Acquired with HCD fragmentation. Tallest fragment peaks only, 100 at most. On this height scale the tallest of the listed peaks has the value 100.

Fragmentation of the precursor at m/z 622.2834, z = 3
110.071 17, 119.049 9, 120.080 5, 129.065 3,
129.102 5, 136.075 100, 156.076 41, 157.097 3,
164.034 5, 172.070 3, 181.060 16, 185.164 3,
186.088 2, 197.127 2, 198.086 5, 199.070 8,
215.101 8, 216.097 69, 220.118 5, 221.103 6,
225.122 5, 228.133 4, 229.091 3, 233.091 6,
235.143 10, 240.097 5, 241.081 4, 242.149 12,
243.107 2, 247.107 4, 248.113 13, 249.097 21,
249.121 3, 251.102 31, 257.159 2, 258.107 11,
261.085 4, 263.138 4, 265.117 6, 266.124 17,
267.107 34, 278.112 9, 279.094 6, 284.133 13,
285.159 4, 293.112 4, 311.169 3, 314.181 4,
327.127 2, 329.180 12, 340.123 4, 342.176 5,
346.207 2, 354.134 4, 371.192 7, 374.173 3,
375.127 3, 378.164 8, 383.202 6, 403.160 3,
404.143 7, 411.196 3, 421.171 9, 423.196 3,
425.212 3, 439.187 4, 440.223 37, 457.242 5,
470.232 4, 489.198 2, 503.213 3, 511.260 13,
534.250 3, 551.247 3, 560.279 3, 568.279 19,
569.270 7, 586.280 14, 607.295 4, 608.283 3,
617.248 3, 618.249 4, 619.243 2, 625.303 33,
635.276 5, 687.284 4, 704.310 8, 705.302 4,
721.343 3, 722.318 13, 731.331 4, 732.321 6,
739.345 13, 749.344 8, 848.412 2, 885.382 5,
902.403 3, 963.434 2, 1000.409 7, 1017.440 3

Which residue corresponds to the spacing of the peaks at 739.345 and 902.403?
The difference is 163.058, which corresponds to tyrosine (Y), residue mass 163.063.

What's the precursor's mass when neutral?
1863.828 Da = 3 × (m/z − 1.00728).

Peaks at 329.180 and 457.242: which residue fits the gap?
A gap of 128.062 fits glutamine (Q), residue mass 128.059.

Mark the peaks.
156.076 [y1 +H] | 284.133 [y2 +Q] | 383.202 [y3 +V] | 440.223 [y4 +G] | 511.260 [y5 +A] | 568.279 [y6 +G] | 625.303 [y7 +G] | 739.345 [y8 +N] | 902.403 [y9 +Y] | 1017.440 [y10 +D] | 216.097 [b2 +SQ] | 329.180 [b3 +I] | 457.242 [b4 +Q] | 586.280 [b5 +E] | 749.344 [b6 +Y] | 848.412 [b7 +V] | 963.434 [b8 +D] | 266.124 [y2-H2O] | 267.107 [y2-NH3] | 423.196 [y4-NH3] | 722.318 [y8-NH3] | 885.382 [y9-NH3] | 1000.409 [y10-NH3] | 198.086 [b2-H2O] | 199.070 [b2-NH3] | 311.169 [b3-H2O] | 731.331 [b6-H2O] | 732.321 [b6-NH3] | 721.343 [a6] | 129.065 [int(GA)] | 129.102 [int(GV-CO)] | 157.097 [int(GV)] | 172.070 [int(NG)] | 186.088 [int(GGA)] | 215.101 [int(VD)] | 228.133 [int(VQ)] | 229.091 [int(NGG)] | 235.143 [int(YV-CO)] | 240.097 [int(QE-H2O)] | 242.149 [int(QI)] | 243.107 [int(GGAG)] | 251.102 [int(DY-CO)] | 258.107 [int(QE)] | 263.138 [int(YV)] | 265.117 [int(EY-CO)] | 278.112 [int(YN)] | 279.094 [int(DY)] | 293.112 [int(EY)] | 371.192 [int(IQE)] | 378.164 [int(YVD)] | 403.160 [int(QEY-H2O)] | 421.171 [int(QEY)] | 534.250 [int(IQEY)] | 110.071 [imm(H)] | 136.075 [imm(Y)]

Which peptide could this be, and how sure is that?
SQIQEYVDYNGGAGVQH, probability 99%

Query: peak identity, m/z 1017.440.
The identity of the m/z 1017.440 peak is y10: the last 10 residues (DYNGGAGVQH), charge 1+.